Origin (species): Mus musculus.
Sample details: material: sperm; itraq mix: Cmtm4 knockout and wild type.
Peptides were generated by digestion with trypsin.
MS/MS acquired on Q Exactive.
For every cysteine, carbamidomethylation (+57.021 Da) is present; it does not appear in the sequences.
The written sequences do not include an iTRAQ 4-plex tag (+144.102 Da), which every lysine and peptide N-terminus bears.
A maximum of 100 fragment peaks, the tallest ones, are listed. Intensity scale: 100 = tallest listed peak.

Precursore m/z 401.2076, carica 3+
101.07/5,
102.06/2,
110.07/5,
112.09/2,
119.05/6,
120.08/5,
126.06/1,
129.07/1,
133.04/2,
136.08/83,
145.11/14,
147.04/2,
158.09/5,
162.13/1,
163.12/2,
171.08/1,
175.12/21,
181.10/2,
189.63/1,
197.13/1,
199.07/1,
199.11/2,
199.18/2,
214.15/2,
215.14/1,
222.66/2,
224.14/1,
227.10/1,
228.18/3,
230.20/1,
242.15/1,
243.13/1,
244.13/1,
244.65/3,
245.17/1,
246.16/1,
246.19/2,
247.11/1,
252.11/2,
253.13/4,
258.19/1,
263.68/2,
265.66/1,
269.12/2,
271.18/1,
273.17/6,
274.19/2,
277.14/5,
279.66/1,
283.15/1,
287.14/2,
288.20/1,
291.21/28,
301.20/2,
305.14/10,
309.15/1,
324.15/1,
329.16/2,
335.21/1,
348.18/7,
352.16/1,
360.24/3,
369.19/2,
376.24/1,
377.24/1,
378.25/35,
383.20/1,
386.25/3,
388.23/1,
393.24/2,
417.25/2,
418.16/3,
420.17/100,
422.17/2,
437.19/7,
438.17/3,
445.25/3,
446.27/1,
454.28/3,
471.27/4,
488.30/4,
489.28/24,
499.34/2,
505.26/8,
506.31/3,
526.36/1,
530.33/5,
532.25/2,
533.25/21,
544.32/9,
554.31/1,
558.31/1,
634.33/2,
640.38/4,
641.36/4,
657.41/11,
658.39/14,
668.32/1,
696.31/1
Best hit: CDIYQSK (very strong, 99%)
Molecular formula: C46[13C]6H84N12[15N]2O16S
Precursor error: -3.6 ppm
Matched intensity: 62%
Bond coverage: 6 of 6
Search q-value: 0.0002
From protein: Angiotensin-converting enzyme (Ace, P09470)
Species: Mus musculus
Precursor neutral mass: 1200.601 Da
Peak labels: y1 at 291.21, y2 at 378.25, y2 2+ at 189.63, y3 at 506.31, b1 at 305.14, b2 at 420.17, b3 at 533.25, b4 at 696.31, y1-NH3 at 274.19, y2-H2O at 360.24, y3-H2O at 488.30, y3-NH3 at 489.28, y3-H2O 2+ at 244.65, a1 at 277.14, a3 at 505.26, a4 at 668.32, immonium Q at 101.07, immonium C(cam) at 133.04, immonium Y at 136.08, intact tag at 145.11